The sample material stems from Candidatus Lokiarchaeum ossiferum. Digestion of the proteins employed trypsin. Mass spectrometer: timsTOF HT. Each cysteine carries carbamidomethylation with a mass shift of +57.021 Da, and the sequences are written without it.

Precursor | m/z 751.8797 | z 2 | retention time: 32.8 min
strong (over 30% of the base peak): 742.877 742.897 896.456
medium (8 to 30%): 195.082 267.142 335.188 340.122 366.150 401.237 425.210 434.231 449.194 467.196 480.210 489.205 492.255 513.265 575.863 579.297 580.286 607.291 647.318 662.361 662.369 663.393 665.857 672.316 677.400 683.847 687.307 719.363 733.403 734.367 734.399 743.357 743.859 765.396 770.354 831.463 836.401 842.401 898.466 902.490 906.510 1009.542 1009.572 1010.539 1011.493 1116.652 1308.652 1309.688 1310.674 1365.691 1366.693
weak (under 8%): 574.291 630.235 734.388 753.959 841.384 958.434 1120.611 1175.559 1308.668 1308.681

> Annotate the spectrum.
[(492.26, "y4"), (662.36, "y6 +AV"), (733.40, "y7 +A"), (896.46, "y8 +Y"), (1009.54, "y9 +I"), (1308.67, "y12 +GNQ"), (1365.69, "y13 +G"), (366.15, "b4"), (607.29, "b6 +QI"), (770.35, "b7 +Y"), (841.38, "b8 +A"), (1011.49, "b10 +AV"), (574.29, "y5-NH3"), (579.30, "a6"), (742.88, "precursor-H2O^2+"), (743.36, "precursor-NH3^2+"), (743.86, "precursor-NH3^2+ iso1")]

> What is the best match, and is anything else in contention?
HGGNQIYAAVYGPR
Match confidence: confident

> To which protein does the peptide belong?
Ribonuclease PH (NEF87_002550, A0ABY6HS78), residues 52 to 65.